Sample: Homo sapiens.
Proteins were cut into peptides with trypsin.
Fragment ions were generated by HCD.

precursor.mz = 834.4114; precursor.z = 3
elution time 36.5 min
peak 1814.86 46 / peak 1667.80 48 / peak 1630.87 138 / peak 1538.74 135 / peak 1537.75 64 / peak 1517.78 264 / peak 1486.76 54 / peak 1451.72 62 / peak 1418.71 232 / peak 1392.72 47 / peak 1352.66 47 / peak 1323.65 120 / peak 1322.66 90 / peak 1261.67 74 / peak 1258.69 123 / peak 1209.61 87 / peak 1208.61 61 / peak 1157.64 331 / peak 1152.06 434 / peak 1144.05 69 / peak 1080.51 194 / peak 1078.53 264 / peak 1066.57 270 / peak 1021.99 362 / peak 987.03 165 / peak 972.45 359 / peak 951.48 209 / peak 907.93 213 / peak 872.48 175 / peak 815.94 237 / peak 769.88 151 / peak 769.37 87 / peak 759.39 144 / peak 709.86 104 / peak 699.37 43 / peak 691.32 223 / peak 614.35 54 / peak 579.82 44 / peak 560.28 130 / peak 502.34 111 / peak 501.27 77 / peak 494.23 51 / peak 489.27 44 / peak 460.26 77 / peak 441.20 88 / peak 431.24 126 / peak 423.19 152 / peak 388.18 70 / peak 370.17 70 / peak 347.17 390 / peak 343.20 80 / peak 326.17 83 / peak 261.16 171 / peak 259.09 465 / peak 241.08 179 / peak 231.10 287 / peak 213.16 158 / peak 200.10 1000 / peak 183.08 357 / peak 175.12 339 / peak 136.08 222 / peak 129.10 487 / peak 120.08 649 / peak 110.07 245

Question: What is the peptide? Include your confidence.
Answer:
#1 AQFLVEFESQNKEFLMEQQR [0.99]

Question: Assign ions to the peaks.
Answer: 120.08 -> F immonium, 175.12 -> y1, 183.08 -> b2-NH3, 200.10 -> b2, 347.17 -> b3, 431.24 -> y3, 460.26 -> b4, 489.27 -> internal FLVE, 560.28 -> y4, 691.32 -> y5, 769.37 -> y12²⁺, 769.88 -> y12²⁺ isotope, 951.48 -> y7, 1080.51 -> y8, 1208.61 -> y9, 1209.61 -> y9 isotope, 1322.66 -> y10, 1323.65 -> y10 isotope, 1537.75 -> y12

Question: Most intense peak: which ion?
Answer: At m/z 200.10 the ion is b2, which denotes the first 2 residues (AQ), charge 1+.

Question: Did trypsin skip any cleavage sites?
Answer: 1, located after K12.

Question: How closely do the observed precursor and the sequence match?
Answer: Calculated m/z 834.4092 implies an error of +2.7 ppm.